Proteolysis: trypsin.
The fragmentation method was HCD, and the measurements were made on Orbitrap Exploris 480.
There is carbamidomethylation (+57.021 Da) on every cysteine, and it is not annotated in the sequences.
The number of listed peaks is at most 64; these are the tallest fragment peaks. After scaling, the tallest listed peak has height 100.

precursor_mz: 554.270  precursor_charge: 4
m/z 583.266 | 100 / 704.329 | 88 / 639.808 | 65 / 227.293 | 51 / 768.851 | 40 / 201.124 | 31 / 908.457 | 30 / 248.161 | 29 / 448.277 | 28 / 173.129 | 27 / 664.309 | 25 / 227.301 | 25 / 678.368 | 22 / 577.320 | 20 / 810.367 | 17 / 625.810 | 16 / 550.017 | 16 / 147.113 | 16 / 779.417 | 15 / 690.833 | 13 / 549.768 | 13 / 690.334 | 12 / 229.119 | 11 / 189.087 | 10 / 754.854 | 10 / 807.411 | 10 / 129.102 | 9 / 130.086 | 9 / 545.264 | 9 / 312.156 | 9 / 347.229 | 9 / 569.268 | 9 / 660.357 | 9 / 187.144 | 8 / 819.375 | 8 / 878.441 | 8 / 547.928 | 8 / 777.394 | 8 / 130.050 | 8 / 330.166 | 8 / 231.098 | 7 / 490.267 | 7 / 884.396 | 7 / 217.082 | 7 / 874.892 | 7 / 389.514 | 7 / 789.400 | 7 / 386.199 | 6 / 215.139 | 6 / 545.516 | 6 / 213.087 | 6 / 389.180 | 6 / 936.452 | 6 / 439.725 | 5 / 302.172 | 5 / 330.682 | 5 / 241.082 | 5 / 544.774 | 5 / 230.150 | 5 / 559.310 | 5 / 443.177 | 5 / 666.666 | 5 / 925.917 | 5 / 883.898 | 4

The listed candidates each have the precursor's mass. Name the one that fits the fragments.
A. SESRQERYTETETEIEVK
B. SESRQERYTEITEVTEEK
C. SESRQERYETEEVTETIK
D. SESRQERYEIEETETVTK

Option D: SESRQERYEIEETETVTK.

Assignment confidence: 0.99
Assignments:
129.102	y(1)-H2O
130.086	y(1)-NH3
147.113	y(1)
173.129	int. TV-CO
189.087	a(2)
201.124	int. TV
213.087	int. ET-H2O
217.082	b(2)
230.150	y(2)-H2O
231.098	int. ET
248.161	y(2)
302.172	int. TVT
312.156	int. ETV-H2O
330.166	int. ETV
330.682	y(6)-H2O++
347.229	y(3)
389.180	b(9)+++
389.514	b(9)+++ M+1
448.277	y(4)
549.768	parent-H2O++++
550.017	parent-NH3++++
559.310	y(5)-H2O
577.320	y(5)
583.266	b(9)++
639.808	b(10)++
660.357	y(6)-H2O
666.666	y(16)+++
678.368	y(6)
704.329	b(11)++
768.851	b(12)++
789.400	y(7)-H2O
807.411	y(7)
810.367	b(13)-H2O++
819.375	b(13)++
874.892	b(14)-H2O++
883.898	b(14)++
884.396	b(14)++ M+1
936.452	y(8)